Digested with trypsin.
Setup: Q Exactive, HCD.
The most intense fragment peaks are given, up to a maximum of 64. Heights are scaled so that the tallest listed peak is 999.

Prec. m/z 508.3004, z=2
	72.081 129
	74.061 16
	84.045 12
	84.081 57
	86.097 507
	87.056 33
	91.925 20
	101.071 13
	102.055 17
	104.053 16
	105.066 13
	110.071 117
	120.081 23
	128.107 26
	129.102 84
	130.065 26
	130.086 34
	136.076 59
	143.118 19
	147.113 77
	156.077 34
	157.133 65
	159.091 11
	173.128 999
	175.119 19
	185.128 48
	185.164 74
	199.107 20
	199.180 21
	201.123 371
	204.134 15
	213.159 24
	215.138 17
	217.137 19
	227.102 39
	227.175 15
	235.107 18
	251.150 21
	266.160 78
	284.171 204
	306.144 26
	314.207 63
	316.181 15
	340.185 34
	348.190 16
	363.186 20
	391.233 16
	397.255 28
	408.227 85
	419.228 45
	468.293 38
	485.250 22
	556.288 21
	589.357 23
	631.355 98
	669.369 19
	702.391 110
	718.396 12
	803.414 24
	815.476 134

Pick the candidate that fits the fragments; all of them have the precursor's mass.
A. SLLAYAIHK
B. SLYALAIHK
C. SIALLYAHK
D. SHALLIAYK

Answer: A (SLLAYAIHK). For the b and y ions, the match counts are 10 for A, 6 for B, 6 for C and 1 for D.

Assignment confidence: 0.99
Peak labels: Imm-K-17 (84.081), Imm-L/I (86.097), Imm-H (110.071), y1-18 (129.102), y1-17 (130.086), Imm-Y (136.076), y1 (147.113), internal-LA-28 (157.133), a2 (173.128), internal-LA (185.128), internal-LL-28 (199.180), b2 (201.123), internal-LL (227.175), internal-AY (235.107), internal-IH (251.150), y2-18 (266.160), y2 (284.171), internal-AYA (306.144), b3 (314.207), y5^2+ (316.181), internal-LAY (348.190), y3 (397.255), internal-LAYA (419.228), y4 (468.293), internal-YAIH (485.250), y5 (631.355), y6 (702.391), y7 (815.476)